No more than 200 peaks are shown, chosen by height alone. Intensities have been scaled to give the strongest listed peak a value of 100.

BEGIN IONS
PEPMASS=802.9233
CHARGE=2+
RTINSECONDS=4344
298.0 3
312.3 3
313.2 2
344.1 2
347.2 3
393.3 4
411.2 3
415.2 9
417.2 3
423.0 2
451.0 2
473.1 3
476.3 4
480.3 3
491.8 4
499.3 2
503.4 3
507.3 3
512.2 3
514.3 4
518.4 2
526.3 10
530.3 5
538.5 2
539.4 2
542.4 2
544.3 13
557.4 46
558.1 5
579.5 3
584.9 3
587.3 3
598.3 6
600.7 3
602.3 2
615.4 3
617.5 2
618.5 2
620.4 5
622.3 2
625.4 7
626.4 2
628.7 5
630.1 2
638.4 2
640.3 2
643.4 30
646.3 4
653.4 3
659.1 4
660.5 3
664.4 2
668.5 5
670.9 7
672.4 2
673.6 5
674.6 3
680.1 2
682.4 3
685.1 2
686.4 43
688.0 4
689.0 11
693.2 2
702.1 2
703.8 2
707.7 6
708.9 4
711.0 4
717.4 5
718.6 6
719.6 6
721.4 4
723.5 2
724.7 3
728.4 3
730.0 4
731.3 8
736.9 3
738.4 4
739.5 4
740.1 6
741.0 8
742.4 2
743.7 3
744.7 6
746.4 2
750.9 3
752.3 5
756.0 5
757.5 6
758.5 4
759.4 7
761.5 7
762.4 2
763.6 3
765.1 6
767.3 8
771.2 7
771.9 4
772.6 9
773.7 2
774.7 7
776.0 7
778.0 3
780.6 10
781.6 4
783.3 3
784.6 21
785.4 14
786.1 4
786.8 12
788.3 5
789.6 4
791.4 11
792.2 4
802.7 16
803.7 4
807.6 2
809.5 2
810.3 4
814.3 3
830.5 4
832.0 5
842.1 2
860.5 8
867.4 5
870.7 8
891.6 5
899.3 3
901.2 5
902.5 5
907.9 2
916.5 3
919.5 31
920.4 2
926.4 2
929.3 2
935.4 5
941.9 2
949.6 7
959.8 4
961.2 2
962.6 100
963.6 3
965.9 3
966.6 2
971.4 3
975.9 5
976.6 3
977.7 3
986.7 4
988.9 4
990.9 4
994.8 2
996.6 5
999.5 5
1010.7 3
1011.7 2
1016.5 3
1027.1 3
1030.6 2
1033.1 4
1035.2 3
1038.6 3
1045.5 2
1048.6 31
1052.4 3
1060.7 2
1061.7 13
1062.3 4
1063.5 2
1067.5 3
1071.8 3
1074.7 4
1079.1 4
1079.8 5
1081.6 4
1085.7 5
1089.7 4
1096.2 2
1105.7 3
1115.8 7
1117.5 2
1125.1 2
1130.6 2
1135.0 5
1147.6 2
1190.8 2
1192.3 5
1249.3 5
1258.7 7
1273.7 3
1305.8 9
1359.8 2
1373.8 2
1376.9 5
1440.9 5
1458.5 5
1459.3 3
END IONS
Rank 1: DIADEVYIEPLTVK
Match probability: 99%
Calculated monoisotopic mass: 1603.8345 Da
Bond coverage: 8 of 13
Order not shown by the fragments: D1-I2, Y7-I8, P10-L11, T12-K14
Fragment assignments:
  347.2 y3
  415.2 b4
  526.3 b5-H2O
  544.3 b5
  557.4 y5
  615.4 a6
  643.4 b6
  668.5 y6-H2O
  686.4 y6
  689.0 y12^2
  919.5 b8
  920.4 b8 M+1
  962.6 y8
  963.6 y8 M+1
  1048.6 b9
  1061.7 y9
  1258.7 b11
  1305.8 y11

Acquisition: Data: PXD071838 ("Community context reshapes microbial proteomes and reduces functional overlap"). Protease for the digest: trypsin. The data were collected using CID fragmentation. Expect fragment mass errors of up to 0.5 m/z.